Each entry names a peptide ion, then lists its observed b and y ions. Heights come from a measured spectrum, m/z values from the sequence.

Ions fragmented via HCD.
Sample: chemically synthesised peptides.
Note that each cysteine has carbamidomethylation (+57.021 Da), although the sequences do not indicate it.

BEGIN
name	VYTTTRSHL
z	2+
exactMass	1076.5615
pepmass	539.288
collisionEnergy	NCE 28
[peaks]
263.14 <0.257> b2,
269.16 <0.027> y2,
356.19 <0.014> y3,
364.19 <0.054> b3,
408.22 <0.216> y7^2+,
465.23 <0.027> b4,
473.74 <0.135> b8^2+,
489.75 <0.311> y8^2+,
512.29 <0.027> y4,
613.34 <0.081> y5,
714.39 <0.230> y6,
722.38 <0.027> b6,
809.42 <0.041> b7,
815.44 <1.000> y7,
946.47 <0.041> b8,
978.50 <0.176> y8
END

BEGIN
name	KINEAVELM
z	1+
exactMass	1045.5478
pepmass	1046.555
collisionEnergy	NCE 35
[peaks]
150.06 <0.071> y1,
242.19 <0.121> b2,
263.14 <0.091> y2,
356.23 <0.323> b3,
392.18 <0.040> y3,
485.27 <0.485> b4,
491.25 <0.030> y4,
556.31 <0.869> b5,
655.38 <1.000> b6,
784.42 <0.737> b7,
897.50 <0.444> b8
END

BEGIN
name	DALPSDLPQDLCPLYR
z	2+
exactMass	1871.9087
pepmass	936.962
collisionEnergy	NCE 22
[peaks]
175.12 <0.020> y1,
187.07 <0.030> b2,
300.16 <0.040> b3,
338.18 <0.020> y2,
548.32 <0.100> y4,
599.27 <0.030> b6,
637.83 <0.010> y10^2+,
708.35 <0.070> y5,
712.35 <0.210> b7,
787.39 <1.000> y13^2+,
821.43 <0.020> y6,
843.93 <0.100> y14^2+,
936.46 <0.130> y7,
937.46 <0.510> b9,
1161.57 <0.340> y9,
1165.57 <0.030> b11,
1274.66 <0.030> y10,
1325.60 <0.050> b12,
1573.77 <0.050> y13
END

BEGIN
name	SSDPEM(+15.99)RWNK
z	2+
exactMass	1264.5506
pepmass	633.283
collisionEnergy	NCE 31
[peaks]
147.11 <0.070> y1,
175.07 <0.050> b2,
261.16 <0.050> y2,
290.10 <0.050> b3,
440.21 <0.010> y6^2+,
447.24 <0.020> y3,
488.74 <1.000> y7^2+,
516.19 <0.020> b5,
546.25 <0.140> y8^2+,
560.23 <0.010> b9^2+,
589.77 <0.050> y9^2+,
603.34 <0.040> y4,
750.37 <0.060> y5,
819.33 <0.020> b7,
879.41 <0.050> y6,
976.47 <0.200> y7,
1005.41 <0.030> b8,
1091.49 <0.030> y8,
1119.45 <0.030> b9
END

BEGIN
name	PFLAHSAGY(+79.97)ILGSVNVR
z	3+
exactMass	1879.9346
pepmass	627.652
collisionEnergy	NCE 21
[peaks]
175.12 <0.020> y1,
245.13 <0.020> b2,
316.18 <0.020> y6^2+,
372.72 <0.090> y7^2+,
388.23 <0.060> y3,
391.20 <0.010> b8^2+,
429.26 <0.030> y8^2+,
487.30 <0.050> y4,
512.72 <0.650> b9^2+,
569.26 <0.810> b10^2+,
574.33 <0.160> y5,
579.29 <0.020> y10^2+,
625.80 <0.430> b11^2+,
631.35 <1.000> y6,
654.31 <0.120> b12^2+,
697.83 <0.040> b13^2+,
724.38 <0.010> b7,
744.44 <0.310> y7,
762.37 <0.020> y14^2+,
804.38 <0.020> b15^2+,
818.91 <0.060> y15^2+,
857.52 <0.030> y8,
892.45 <0.030> y16^2+,
1024.43 <0.160> b9,
1137.51 <0.160> b10
END

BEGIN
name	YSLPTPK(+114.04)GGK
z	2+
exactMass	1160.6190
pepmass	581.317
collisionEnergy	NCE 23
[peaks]
251.10 <0.130> b2,
261.16 <0.020> y3,
364.19 <0.050> b3,
399.73 <0.400> y7^2+,
456.27 <0.320> y8^2+,
479.75 <0.030> b8^2+,
499.79 <0.020> y9^2+,
562.29 <0.020> b5,
600.35 <0.130> y5,
701.39 <0.050> y6,
798.45 <1.000> y7,
911.53 <0.070> y8,
998.56 <0.040> y9
END

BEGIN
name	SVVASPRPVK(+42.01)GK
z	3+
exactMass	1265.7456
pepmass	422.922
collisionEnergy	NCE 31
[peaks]
147.11 <0.060> y1,
187.11 <0.250> b2,
204.13 <0.110> y2,
286.18 <0.020> b3,
374.24 <0.070> y3,
412.26 <0.160> y7^2+,
447.26 <0.030> b9^2+,
455.78 <0.310> y8^2+,
491.30 <0.560> y9^2+,
532.32 <0.040> b10^2+,
540.83 <1.000> y10^2+,
570.36 <0.050> y5,
590.36 <0.020> y11^2+,
726.46 <0.010> y6,
823.51 <0.140> y7,
893.52 <0.020> b9,
910.55 <0.150> y8,
981.58 <0.090> y9
END

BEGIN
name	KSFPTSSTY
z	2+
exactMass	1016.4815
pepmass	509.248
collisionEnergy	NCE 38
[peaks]
182.08 <1.000> y1,
216.13 <0.080> b2,
281.16 <0.040> b5^2+,
283.13 <0.300> y2,
363.20 <0.210> b3,
460.26 <0.050> b4,
561.30 <0.060> b5,
648.34 <0.080> b6,
655.29 <0.050> y6,
735.37 <0.060> b7,
836.41 <0.060> b8
END

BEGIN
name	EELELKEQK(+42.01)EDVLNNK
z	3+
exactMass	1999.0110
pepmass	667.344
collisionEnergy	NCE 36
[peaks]
147.11 <0.760> y1,
259.09 <0.640> b2,
261.16 <0.640> y2,
294.18 <0.350> y5^2+,
372.18 <0.070> b3,
375.20 <1.000> y3,
436.22 <0.080> b7^2+,
488.28 <0.690> y4,
587.35 <0.350> y5,
693.86 <0.410> y11^2+,
702.38 <0.700> y6,
742.40 <0.090> b6,
750.41 <0.260> y12^2+,
813.42 <0.090> b13^2+,
814.93 <0.100> y13^2+,
831.42 <0.290> y7,
1001.53 <0.140> y8,
1258.63 <0.320> y10
END

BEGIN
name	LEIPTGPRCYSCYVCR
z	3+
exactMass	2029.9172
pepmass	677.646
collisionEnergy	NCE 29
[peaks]
175.12 <0.020> y1,
243.13 <0.380> b2,
356.22 <0.020> b3,
597.28 <0.030> y4,
710.80 <0.010> y10^2+,
739.31 <0.070> y11^2+,
757.31 <0.010> y5,
789.83 <0.080> y12^2+,
838.36 <1.000> y13^2+,
894.90 <0.200> y14^2+,
959.42 <0.050> y15^2+
END

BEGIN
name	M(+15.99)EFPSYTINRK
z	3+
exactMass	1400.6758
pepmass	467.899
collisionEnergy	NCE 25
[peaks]
265.67 <0.040> y4^2+,
277.09 <0.110> b2,
316.20 <0.110> y5^2+,
397.73 <0.070> y6^2+,
417.26 <0.180> y3,
424.15 <0.150> b3,
441.25 <0.090> y7^2+,
489.77 <1.000> y8^2+,
530.34 <0.230> y4,
563.31 <0.540> y9^2+,
608.24 <0.050> b5,
627.83 <0.120> y10^2+,
631.39 <0.260> y5,
771.30 <0.020> b6,
794.45 <0.060> y6,
881.48 <0.060> y7,
978.54 <0.030> y8
END

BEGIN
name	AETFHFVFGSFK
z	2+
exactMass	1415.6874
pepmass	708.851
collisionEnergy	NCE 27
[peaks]
147.11 <0.320> y1,
201.09 <0.380> b2,
294.18 <0.260> y2,
302.13 <0.400> b3,
381.21 <0.120> y3,
438.23 <0.270> y4,
449.20 <0.040> b4,
484.75 <0.710> y8^2+,
558.29 <0.300> y9^2+,
585.30 <0.440> y5,
586.26 <0.380> b5,
608.81 <1.000> y10^2+,
673.33 <0.200> y11^2+,
684.37 <0.410> y6,
733.33 <0.300> b6,
831.44 <0.790> y7,
832.40 <0.160> b7,
968.50 <0.620> y8,
979.47 <0.120> b8,
1036.49 <0.060> b9,
1115.57 <0.180> y9,
1123.52 <0.110> b10,
1216.61 <0.180> y10,
1270.59 <0.050> b11
END